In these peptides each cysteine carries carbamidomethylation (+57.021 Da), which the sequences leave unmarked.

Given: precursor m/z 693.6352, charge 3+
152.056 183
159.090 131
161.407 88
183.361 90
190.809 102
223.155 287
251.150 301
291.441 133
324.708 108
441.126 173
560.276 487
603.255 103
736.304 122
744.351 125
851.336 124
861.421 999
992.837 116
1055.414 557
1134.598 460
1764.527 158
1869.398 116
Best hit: VRQQYDAYGFDDDETEK [high, 90%]
Modified residues: none
Formula: C89H127N23O35
Monoisotopic mass: 2077.8865 Da
Backbone bonds with an ion: 4 of 16
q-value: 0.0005
Protein match: Mediator of RNA polymerase II transcription subunit 19 (mdt-19, Q9N4F2)
Residues: 145-161
Protein's organism: Caenorhabditis elegans
Assignments:
| m/z | ion |
|---|---|
| 603.26 | y5-H2O |
| 736.30 | y6 |
| 851.34 | y7 |
| 861.42 | b7 |
| 1055.41 | y9 |

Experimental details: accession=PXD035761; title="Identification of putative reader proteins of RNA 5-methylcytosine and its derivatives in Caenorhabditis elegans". Source species: Caenorhabditis elegans. Experimental condition: material: whole worm lysate, RNA bait pulldown; time: gravid adult; medium: NGM plates with E. coli HB101. The protease here was trypsin. MS used: Q Exactive. Processing: isotope clusters collapsed and converted to charge 1; other peaks left as measured.